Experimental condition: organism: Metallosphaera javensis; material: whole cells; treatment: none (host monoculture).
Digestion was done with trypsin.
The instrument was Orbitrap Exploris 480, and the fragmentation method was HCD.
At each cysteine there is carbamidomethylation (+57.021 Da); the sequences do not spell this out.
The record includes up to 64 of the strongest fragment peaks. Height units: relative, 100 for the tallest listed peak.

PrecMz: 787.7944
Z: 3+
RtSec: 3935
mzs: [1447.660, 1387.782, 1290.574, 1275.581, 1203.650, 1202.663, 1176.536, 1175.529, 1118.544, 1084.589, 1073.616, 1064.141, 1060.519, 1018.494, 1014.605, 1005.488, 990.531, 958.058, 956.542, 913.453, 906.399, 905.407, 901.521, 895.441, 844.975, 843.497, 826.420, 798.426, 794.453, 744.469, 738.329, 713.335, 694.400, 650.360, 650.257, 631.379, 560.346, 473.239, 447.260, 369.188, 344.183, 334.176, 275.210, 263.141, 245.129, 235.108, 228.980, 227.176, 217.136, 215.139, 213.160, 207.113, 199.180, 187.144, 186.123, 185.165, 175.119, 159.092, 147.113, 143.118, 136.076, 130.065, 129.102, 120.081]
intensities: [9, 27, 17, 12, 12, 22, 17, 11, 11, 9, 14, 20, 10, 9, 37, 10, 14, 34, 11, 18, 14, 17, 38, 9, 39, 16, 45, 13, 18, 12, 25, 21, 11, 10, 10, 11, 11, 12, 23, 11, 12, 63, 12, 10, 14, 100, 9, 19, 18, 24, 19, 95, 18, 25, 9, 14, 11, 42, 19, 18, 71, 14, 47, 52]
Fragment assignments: none
Call: no reliable match
Precursor neutral mass: 2360.361 Da